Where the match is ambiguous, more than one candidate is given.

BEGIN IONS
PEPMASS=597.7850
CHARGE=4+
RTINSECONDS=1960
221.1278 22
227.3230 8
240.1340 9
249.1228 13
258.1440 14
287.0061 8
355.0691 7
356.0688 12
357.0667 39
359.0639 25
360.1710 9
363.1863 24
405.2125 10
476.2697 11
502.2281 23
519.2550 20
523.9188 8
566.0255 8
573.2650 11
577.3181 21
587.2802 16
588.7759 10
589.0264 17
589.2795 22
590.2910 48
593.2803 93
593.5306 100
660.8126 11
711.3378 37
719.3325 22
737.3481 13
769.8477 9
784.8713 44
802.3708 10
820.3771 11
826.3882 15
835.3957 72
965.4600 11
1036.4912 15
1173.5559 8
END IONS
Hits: {"KEFNAETFTFHADIC[Carbamidomethyl]TLSEK": "99%"}
Mods: carbamidomethylation on C15
Formula: C106H158N26O35S
Calculated mass: 2387.1104 Da
Error: +0.2 ppm
Intensity explained: 82%
Neutral mass: 2387.111 Da
Residues the ladder does not order: K1-E2, S18-K20
Assignments:
y3 +SEK 363.1863
y4 +L 476.2697
y5 +T 577.3181
y6 +C[Carbamidomethyl] 737.3481
y8 +DI 965.4600
y9 +A 1036.4912
y10 +H 1173.5559
y10^2+ 587.2802
y11^2+ +F 660.8126
y12^2+ +T 711.3378
y13^2+ +F 784.8713
y14^2+ +T 835.3957
b2 +KE 258.1440
b3 +F 405.2125
b4 +N 519.2550
b5 +A 590.2910
b6 +E 719.3325
b6^2+ 360.1710
b7 +T 820.3771
b13^2+ 769.8477
b14^2+ +I 826.3882
b2-18 240.1340
b4-17 502.2281
b5-17 573.2650
b7-18 802.3708
parent-18^4+ 593.2803
parent-17^4+ 593.5306
int TF-28 221.1278
int TF 249.1228

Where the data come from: The sample: material: plasma. For digestion, trypsin was used. Spectra were acquired by HCD fragmentation.